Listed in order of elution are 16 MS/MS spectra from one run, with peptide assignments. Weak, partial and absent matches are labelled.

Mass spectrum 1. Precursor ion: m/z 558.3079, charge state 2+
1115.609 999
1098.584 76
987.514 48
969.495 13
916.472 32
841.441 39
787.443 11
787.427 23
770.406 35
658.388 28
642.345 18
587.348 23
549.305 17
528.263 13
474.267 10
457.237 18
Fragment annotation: nothing assigned
Call: not identified

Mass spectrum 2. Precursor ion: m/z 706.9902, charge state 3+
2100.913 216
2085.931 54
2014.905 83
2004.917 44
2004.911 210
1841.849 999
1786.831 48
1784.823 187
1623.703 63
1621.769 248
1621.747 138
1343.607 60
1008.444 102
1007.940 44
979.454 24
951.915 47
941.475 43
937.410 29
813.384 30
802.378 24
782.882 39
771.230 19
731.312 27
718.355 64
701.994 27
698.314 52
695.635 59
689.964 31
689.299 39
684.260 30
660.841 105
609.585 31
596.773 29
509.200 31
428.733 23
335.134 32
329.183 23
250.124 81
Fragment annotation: {"329.183": "y3-H2O", "335.134": "b3", "660.841": "y11++", "684.260": "b6", "718.355": "y12++", "782.882": "y13++", "802.378": "y14-H2O++", "941.475": "y8", "1621.747": "y14", "1784.823": "y15", "1841.849": "y16", "2004.911": "y17"}
Call: NYGYGEDGK(cam)HHETNLEAK, 0.20; or NYGYGEDGKH(cam)HETNLEAK, 0.15; or something else, 0.65
The fragments leave the site open.

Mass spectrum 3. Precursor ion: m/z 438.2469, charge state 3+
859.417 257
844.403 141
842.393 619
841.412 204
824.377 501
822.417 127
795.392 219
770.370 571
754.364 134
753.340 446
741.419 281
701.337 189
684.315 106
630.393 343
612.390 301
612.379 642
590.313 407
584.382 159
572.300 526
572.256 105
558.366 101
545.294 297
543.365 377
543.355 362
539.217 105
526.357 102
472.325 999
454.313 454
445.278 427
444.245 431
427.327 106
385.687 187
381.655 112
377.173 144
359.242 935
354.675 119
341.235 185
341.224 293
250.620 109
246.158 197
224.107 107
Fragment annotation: {"246.158": "y2", "359.242": "y3", "377.173": "b7-NH3++", "385.687": "b7++", "444.245": "b4", "454.313": "y4-H2O", "472.325": "y4", "543.365": "y5", "612.379": "y6", "684.315": "b6-NH3", "701.337": "b6", "753.340": "b7-NH3", "770.370": "b7", "824.377": "b8-NH3", "841.412": "b8"}
Call: KLSDEQS(-h2o)ALIAR, 0.55; or KLSDE(-h2o)QSALIAR, 0.15; or KLSD(-h2o)EQSALIAR, 0.10; or KLS(-h2o)DEQSALIAR, 0.05
The fragments leave the site open.

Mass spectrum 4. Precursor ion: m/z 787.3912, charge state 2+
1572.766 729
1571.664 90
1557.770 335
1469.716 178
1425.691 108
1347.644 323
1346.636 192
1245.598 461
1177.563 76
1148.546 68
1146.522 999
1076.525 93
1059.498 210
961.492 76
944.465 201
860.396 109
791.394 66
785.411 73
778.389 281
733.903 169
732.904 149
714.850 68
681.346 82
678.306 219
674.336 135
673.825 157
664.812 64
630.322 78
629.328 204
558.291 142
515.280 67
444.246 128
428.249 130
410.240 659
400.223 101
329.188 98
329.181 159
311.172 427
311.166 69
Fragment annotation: {"311.172": "b3-H2O", "329.181": "b3", "410.240": "b4-H2O", "428.249": "b4", "444.246": "y4", "515.280": "b5", "558.291": "y5", "629.328": "y6", "630.322": "b6", "664.812": "y13-H2O++", "673.825": "y13++", "778.389": "precursor-H2O++", "944.465": "y9", "1059.498": "y10", "1146.522": "y11", "1245.598": "y12", "1346.636": "y13"}
Call: NITVSDDTVANT(-h2o)VDK, 0.45; or NITVSDDTVANTVD(-h2o)K, 0.40
The fragments leave the site open.

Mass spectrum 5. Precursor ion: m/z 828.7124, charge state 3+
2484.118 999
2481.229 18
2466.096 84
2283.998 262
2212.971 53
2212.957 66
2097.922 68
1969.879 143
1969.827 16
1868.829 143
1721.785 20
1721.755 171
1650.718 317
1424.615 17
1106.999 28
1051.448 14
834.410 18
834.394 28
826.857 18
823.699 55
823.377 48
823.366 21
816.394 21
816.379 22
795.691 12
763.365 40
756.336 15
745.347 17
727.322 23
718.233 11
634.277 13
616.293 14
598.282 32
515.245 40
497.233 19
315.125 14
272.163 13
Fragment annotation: {"272.163": "b3", "497.233": "b5-H2O", "515.245": "b5", "598.282": "y10++", "616.293": "b6", "745.347": "b7-H2O", "763.365": "b7", "816.394": "b8-H2O", "834.394": "b8", "1106.999": "y20++", "1424.615": "y13", "1650.718": "y15", "1721.755": "y16", "1868.829": "y17", "1969.879": "y18", "2212.957": "y20", "2283.998": "y21", "2484.118": "precursor"}
Call: TVANETFAPEGGDM(ox)DIRPYDGGR, 0.85; or something else, 0.15

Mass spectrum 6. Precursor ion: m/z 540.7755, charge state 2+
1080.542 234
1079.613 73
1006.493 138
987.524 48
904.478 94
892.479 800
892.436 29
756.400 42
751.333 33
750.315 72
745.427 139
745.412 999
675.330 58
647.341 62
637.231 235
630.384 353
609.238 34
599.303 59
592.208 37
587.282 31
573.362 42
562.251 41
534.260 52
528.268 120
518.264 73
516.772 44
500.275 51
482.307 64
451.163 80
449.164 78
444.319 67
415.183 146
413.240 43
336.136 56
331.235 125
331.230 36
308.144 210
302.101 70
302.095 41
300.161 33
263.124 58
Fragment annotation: {"302.101": "internal DGE", "308.144": "a2", "331.235": "y3", "336.136": "b2", "413.240": "internal GELI", "415.183": "internal DGEL", "444.319": "y4", "451.163": "b3", "573.362": "y5", "609.238": "a5", "630.384": "y6", "637.231": "b5", "745.412": "y7", "750.315": "b6", "892.479": "y8", "1080.542": "precursor"}
Call: (cam)-MFDGELIAK, 0.70; or M(cam)FDGELIAK, 0.20
The fragments leave the site open.

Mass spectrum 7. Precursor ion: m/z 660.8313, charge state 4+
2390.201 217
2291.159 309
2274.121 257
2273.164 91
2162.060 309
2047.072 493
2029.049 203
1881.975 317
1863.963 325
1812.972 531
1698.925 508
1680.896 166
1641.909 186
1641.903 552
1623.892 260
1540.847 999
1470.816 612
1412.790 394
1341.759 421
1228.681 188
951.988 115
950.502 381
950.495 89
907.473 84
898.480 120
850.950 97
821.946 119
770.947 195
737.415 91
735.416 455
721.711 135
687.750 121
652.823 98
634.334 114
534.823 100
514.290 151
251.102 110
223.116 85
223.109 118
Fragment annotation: {"223.109": "a2", "251.102": "b2", "514.290": "y13+++", "534.823": "y8++", "735.416": "y12++", "898.480": "y16-NH3++", "950.502": "y17++", "1228.681": "y9", "1341.759": "y10", "1412.790": "y11", "1540.847": "y13", "1623.892": "y14-H2O", "1641.903": "y14", "1680.896": "y15-H2O", "1698.925": "y15", "1812.972": "y16", "1881.975": "y17-H2O", "2029.049": "y18-H2O", "2047.072": "y18", "2162.060": "y19", "2273.164": "y20-H2O", "2274.121": "y20-NH3", "2291.159": "y20", "2390.201": "y21"}
Call: SYVEDFSNGTAGALC(cam)K(cam)RPWAVVR, 0.65; or something else, 0.35

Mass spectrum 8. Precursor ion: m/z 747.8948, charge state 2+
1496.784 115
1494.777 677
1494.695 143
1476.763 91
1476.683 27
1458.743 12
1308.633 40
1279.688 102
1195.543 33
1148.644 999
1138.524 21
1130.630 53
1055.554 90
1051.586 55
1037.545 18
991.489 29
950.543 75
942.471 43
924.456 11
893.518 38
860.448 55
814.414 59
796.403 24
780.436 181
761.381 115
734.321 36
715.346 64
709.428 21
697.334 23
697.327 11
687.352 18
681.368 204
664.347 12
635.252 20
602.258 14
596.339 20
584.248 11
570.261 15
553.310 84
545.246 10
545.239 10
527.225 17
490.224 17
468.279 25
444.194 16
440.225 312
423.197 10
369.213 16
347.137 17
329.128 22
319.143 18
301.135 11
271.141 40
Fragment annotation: {"319.143": "a4", "329.128": "b4-H2O", "347.137": "b4", "369.213": "internal PTGL", "423.197": "y4-NH3", "440.225": "y4", "444.194": "b5", "468.279": "internal PTGLV", "527.225": "b6-H2O", "545.239": "b6", "553.310": "y5", "584.248": "b7-H2O", "596.339": "internal PTGLVQ", "602.258": "b7", "664.347": "y6-NH3", "681.368": "y6", "687.352": "a8", "697.334": "b8-H2O", "715.346": "b8", "780.436": "y7", "796.403": "b9-H2O", "814.414": "b9", "893.518": "y8", "924.456": "b10-H2O", "942.471": "b10", "950.543": "y9", "1037.545": "b11-H2O", "1051.586": "y10", "1055.554": "b11", "1130.630": "y11-H2O", "1148.644": "y11", "1279.688": "y12", "1494.777": "precursor"}
Call: AGSMPTGLVQIPN(-nh3)AR, 0.70; or something else, 0.30

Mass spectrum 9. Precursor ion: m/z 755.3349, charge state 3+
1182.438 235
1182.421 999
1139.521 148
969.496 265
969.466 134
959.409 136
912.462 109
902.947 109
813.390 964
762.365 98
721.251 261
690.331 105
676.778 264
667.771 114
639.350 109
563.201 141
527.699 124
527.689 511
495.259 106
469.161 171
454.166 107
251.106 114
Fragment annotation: {"454.166": "b8++", "495.259": "y5", "527.689": "b9++", "563.201": "b10++", "667.771": "b13-H2O++", "676.778": "b13++", "721.251": "b7", "813.390": "y8", "912.462": "y9", "969.466": "y10", "1182.421": "b11"}
Call: DN(-nh3)GHQGEWM(ox)AGLGVGFNFGGSK, 0.25; or DNGHQ(-nh3)GEWM(ox)AGLGVGFNFGGSK, 0.10; or something else, 0.65
The fragments leave the site open.

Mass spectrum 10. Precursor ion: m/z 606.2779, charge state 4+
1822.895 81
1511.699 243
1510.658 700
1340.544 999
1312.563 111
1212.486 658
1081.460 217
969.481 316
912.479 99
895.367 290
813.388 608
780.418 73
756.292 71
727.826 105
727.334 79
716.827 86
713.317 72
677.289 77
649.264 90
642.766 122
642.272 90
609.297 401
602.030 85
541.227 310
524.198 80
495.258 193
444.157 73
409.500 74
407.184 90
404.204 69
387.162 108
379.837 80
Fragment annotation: {"387.162": "b3", "495.258": "y5", "541.227": "b9++", "602.030": "precursor-NH3++++", "609.297": "y6", "642.272": "b11++", "813.388": "y8", "895.367": "b8", "969.481": "y10", "1081.460": "b9", "1212.486": "b10", "1340.544": "b12", "1510.658": "b14"}
Call: RDN(deam)GHQGEWMAGLGVGFNFGGSK, 0.95

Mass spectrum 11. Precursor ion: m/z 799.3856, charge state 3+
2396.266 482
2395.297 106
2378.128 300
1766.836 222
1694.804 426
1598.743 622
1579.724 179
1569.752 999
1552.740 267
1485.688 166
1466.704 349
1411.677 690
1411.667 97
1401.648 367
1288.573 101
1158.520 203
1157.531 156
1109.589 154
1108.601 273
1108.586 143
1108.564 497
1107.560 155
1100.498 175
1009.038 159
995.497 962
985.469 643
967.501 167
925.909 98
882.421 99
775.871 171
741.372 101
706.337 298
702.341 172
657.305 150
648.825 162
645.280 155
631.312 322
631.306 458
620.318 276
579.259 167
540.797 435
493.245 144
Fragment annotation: {"493.245": "y9++", "579.259": "y11++", "620.318": "b12++", "631.306": "y6", "648.825": "b13++", "657.305": "b6", "702.341": "y7", "706.337": "b14++", "967.501": "a10", "985.469": "y9", "995.497": "b10", "1100.498": "y10", "1108.586": "b11", "1109.589": "b11 M+1", "1157.531": "y11", "1288.573": "y12", "1401.648": "y13", "1411.667": "b14", "1579.724": "b15-H2O", "1694.804": "b16"}
Call: IN(deam)GYHAPLGAIMGDWPAPDNSAK, 0.85; or something else, 0.15

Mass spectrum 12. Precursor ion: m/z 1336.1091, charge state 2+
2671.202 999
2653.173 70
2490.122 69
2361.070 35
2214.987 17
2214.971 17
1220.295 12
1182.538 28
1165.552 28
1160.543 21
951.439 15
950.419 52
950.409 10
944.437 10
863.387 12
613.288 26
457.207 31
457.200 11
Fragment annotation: {"457.207": "y3", "613.288": "y5", "863.387": "y7", "950.419": "y8", "1160.543": "y10", "1165.552": "b10", "2214.987": "b20", "2490.122": "b22", "2671.202": "precursor"}
Call: KIDENGYMTIEGC(cam)PISSYGVFQY, 0.90

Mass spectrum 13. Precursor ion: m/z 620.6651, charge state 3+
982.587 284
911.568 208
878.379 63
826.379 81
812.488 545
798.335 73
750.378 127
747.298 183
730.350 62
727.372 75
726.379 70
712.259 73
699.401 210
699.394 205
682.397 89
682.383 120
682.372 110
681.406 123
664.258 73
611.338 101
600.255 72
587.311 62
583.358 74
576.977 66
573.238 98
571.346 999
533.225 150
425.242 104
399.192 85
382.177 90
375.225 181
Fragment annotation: {"375.225": "y3", "425.242": "internal PVLD", "533.225": "b6", "571.346": "y5", "664.258": "b7", "681.406": "y6-H2O", "682.372": "y6-NH3", "699.401": "y6", "747.298": "b8-H2O", "812.488": "y7", "878.379": "b9", "911.568": "y8", "982.587": "y9"}
Call: SSTGEAMTLAVLQPVLDK, 0.90

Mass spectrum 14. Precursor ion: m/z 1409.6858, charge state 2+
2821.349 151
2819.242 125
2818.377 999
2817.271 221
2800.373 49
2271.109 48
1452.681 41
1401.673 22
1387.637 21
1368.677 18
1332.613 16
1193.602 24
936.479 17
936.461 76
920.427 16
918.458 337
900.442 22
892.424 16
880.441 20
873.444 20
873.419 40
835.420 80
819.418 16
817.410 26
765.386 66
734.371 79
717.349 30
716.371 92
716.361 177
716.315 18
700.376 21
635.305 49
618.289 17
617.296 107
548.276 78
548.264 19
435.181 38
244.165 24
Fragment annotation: {"244.165": "y2", "435.181": "b3", "548.276": "b4", "617.296": "b5-H2O", "635.305": "b5", "716.361": "b6-H2O", "734.371": "b6", "765.386": "y6", "817.410": "b7-H2O", "835.420": "b7", "918.458": "b8-H2O", "936.461": "b8", "1452.681": "y12", "2271.109": "y20", "2818.377": "precursor"}
Call: (cam)-VDYLSVTTPYGISVSDWIEQTYPK, 0.35; or something else, 0.65

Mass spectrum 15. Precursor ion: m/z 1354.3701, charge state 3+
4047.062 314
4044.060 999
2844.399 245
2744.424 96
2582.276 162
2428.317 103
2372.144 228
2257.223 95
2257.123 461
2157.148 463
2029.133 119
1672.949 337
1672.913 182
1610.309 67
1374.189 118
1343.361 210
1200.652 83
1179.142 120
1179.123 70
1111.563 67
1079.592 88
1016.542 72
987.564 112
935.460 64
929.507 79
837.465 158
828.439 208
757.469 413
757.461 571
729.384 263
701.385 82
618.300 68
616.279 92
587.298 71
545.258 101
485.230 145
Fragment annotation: {"545.258": "b6", "701.385": "a8", "729.384": "b8", "757.461": "y7", "828.439": "b9", "929.507": "b10", "1179.142": "y21++", "1200.652": "y11", "1672.913": "y15", "2029.133": "y18", "2157.148": "y19", "2428.317": "y22"}
Call: SAVTEGALVTNGQANAM(ox)ATVQQLDPIYVDVTQPSTALLR picked at isotope +2, 0.60; or SAVTEGALVTN(deam)GQANAM(ox)ATVQQLDPIYVDVTQPSTALLR picked at isotope +1, 0.20; or something else, 0.20
Either deamidation, or the instrument picked a heavier isotope.

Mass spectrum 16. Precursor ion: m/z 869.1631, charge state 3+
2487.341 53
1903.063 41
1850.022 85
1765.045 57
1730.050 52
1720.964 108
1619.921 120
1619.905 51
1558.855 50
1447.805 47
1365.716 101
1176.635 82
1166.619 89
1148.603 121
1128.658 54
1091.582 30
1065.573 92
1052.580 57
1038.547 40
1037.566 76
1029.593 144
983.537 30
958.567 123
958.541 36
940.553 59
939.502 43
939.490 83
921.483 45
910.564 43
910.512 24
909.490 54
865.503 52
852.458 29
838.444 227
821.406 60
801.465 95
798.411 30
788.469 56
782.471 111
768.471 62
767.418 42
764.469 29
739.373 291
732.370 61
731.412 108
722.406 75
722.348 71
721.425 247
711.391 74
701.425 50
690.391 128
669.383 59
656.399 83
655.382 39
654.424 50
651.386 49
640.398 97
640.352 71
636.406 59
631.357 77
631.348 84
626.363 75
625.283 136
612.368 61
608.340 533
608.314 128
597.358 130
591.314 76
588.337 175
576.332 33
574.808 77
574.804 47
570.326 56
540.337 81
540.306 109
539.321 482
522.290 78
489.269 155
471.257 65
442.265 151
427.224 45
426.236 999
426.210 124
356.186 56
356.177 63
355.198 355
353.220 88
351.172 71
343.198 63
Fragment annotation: {"343.198": "y3-H2O", "355.198": "b3", "426.236": "b4", "442.265": "internal TIVQ", "471.257": "y4-H2O", "489.269": "y4", "522.290": "b5-NH3", "539.321": "b5", "570.326": "y5-H2O", "588.337": "y5", "608.340": "b6-H2O", "701.425": "y6", "721.425": "b7-H2O", "722.406": "b7-NH3", "940.553": "y9-H2O", "958.567": "y9", "1029.593": "y10", "1128.658": "y11", "1176.635": "b12-NH3", "1558.855": "b16-H2O", "1850.022": "y19-NH3"}
Call: (fo)-IVNAISLPAQSAGNLVAGVTIVQLTQ, 0.40; or something else, 0.60

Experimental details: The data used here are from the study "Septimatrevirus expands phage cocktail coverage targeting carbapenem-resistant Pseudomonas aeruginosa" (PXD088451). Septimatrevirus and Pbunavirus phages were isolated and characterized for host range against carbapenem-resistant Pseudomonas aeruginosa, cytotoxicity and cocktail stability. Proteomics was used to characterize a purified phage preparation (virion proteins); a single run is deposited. Proteolysis: trypsin. Spectra from timsTOF HT.